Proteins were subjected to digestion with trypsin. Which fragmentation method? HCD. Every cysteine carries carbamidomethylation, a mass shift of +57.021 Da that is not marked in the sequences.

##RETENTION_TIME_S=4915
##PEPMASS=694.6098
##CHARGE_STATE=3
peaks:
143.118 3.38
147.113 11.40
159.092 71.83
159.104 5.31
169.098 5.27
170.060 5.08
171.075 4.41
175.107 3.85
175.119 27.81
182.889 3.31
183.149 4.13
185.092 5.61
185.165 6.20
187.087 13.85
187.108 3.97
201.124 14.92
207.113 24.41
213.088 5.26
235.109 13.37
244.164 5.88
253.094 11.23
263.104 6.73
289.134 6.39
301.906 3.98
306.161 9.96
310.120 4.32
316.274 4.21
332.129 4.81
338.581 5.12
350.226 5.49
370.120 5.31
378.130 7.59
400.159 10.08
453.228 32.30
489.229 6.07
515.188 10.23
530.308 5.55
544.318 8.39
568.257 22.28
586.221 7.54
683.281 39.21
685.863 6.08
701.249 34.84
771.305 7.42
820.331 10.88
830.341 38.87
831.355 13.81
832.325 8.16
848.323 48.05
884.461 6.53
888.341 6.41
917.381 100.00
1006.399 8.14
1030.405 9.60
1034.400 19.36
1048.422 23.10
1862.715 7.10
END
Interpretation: FDHDGEFWMSFDDFMR 0.99
Calculated mass: 2080.8084 Da; Precursor mass error: -0.4 ppm; Share of listed intensity explained: 70%; Bonds covered: 13 of 15; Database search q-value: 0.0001; Order not shown by the fragments: F1-D2, G5-E6
Assignments:
159.092 → W immonium
175.119 → y1
235.109 → a2
253.094 → internal DH
263.104 → b2
289.134 → y2-NH3
306.161 → y2
378.130 → internal FDD
400.159 → b3
453.228 → y3
515.188 → b4
568.257 → y4
683.281 → y5
701.249 → b6
820.331 → a7
830.341 → y6
848.323 → b7
917.381 → y7
1006.399 → a8
1030.405 → y8-H2O
1034.400 → b8
1048.422 → y8